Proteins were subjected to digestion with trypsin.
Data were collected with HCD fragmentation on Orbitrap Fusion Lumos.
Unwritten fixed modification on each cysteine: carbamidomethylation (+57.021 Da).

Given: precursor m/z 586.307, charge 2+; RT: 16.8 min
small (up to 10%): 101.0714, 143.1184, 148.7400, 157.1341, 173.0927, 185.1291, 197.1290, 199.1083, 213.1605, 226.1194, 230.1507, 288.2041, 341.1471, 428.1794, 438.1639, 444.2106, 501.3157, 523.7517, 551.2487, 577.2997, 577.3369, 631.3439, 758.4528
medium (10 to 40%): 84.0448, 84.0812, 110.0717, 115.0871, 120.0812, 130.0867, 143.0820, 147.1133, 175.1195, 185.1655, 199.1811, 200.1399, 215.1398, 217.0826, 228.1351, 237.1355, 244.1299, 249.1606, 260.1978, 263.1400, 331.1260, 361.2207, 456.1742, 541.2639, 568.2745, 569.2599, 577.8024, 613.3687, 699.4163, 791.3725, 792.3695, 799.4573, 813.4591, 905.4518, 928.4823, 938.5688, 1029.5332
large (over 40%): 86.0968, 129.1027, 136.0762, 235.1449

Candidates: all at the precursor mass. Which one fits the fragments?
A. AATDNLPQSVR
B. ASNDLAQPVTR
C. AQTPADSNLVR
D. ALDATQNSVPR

Answer: A

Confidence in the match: firm
Fragment matches:
ion	m/z
y1	175.1195
y3	361.2207
y6	699.4163
y7	813.4591
y8	928.4823
y9	1029.5332
b2	143.0820
b3	244.1299
b3-H2O	226.1194
b4-H2O	341.1471
b5-NH3	456.1742
b6-H2O	568.2745
b6-NH3	569.2599
a2	115.0871
prec-H2O²⁺	577.2997
internal-TDN	331.1260
internal-TDNL	444.2106
Imm-Q-NH3	84.0448
Imm-L/I	86.0968
Imm-Q	101.0714
prec-H2O²⁺ iso1	577.8024